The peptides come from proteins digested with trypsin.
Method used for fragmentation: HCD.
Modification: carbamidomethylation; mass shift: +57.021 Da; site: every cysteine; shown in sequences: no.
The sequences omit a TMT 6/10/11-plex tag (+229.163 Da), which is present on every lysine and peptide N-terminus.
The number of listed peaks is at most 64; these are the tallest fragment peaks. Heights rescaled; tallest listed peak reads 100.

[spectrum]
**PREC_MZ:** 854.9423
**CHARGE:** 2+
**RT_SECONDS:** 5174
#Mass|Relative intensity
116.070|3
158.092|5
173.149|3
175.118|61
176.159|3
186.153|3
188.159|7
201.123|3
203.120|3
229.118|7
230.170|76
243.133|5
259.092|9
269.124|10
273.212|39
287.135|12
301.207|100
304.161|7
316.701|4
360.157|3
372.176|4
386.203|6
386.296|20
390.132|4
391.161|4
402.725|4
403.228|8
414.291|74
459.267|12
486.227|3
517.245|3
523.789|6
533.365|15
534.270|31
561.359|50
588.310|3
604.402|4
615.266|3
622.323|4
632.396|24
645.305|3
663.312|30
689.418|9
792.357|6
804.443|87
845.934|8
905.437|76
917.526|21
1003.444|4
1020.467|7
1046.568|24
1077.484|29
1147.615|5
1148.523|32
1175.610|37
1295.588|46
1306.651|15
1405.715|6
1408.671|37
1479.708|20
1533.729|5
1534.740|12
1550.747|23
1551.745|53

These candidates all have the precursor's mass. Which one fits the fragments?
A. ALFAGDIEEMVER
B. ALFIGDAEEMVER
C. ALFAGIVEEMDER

Option A. Looking at matched b and y ions, we get 23 for A, 18 for B and 14 for C.

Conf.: 0.99
What each peak is: 175.12 (y1) | 304.16 (y2) | 403.23 (y3) | 534.27 (y4) | 663.31 (y5) | 792.36 (y6) | 905.44 (y7) | 1020.47 (y8) | 1077.48 (y9) | 1148.52 (y10) | 1295.59 (y11) | 1408.67 (y12) | 301.21 (b1) | 414.29 (b2) | 561.36 (b3) | 632.40 (b4) | 689.42 (b5) | 804.44 (b6) | 917.53 (b7) | 1046.57 (b8) | 1175.61 (b9) | 1306.65 (b10) | 1405.72 (b11) | 158.09 (y1-17) | 287.14 (y2-17) | 386.20 (y3-17) | 517.25 (y4-17) | 645.31 (y5-18) | 1003.44 (y8-17) | 273.21 (a1) | 386.30 (a2) | 533.37 (a3) | 604.40 (a4) | 1147.62 (a9) | 845.93 (prec-18^2) | 201.12 (int DI-28) | 229.12 (int DI) | 243.13 (int IE) | 259.09 (int EE) | 360.16 (int EMV) | 372.18 (int IEE) | 390.13 (int EEM) | 391.16 (int FAGD) | 230.17 (whole tag)